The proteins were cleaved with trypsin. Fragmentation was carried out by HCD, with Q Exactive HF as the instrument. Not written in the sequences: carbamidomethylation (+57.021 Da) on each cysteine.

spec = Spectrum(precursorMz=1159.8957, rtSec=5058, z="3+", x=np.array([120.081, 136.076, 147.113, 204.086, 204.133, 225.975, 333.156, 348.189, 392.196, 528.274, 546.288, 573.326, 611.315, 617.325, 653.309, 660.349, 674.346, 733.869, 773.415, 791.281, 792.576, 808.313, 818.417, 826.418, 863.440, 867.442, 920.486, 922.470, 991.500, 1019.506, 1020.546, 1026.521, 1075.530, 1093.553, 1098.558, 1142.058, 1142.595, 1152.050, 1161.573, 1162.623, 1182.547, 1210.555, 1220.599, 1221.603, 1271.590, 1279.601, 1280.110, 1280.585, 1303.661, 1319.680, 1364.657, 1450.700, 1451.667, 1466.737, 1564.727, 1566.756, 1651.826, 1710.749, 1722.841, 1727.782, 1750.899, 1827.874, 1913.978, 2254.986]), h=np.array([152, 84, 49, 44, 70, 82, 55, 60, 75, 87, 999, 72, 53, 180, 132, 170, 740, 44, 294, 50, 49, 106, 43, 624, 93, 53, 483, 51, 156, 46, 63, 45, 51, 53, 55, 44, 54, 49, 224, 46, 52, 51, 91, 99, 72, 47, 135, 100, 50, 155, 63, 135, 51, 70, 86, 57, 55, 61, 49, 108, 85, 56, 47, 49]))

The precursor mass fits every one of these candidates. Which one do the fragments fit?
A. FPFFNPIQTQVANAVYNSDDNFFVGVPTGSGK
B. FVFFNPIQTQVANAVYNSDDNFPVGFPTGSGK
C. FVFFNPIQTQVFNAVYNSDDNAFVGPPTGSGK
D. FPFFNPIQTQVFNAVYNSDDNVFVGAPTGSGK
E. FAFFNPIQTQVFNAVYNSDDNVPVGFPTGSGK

D; FPFFNPIQTQVFNAVYNSDDNVFVGAPTGSGK. How many b and y ions does each candidate match? 11 for A, 5 for B, 4 for C, 22 for D and 4 for E.

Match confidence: confident, 98%
Peak assignments: 120.08 imm F | 136.08 imm Y | 147.11 y1 | 204.13 y2 | 333.16 int FNA | 348.19 y4 | 392.20 b3 | 528.27 y6-H2O | 546.29 y6 | 617.33 y7 | 653.31 b5 | 674.35 y8 | 773.42 y9 | 863.44 b7 | 920.49 y10 | 991.50 b8 | 1075.53 b9-NH3 | 1220.60 b10 | 1221.60 b10 isotope | 1319.68 b11 | 1364.66 y26++ | 1450.70 y15 | 1466.74 b12 | 1564.73 y16 | 1651.83 b14 | 1710.75 y17-NH3 | 1727.78 y17 | 1750.90 b15 | 1913.98 b16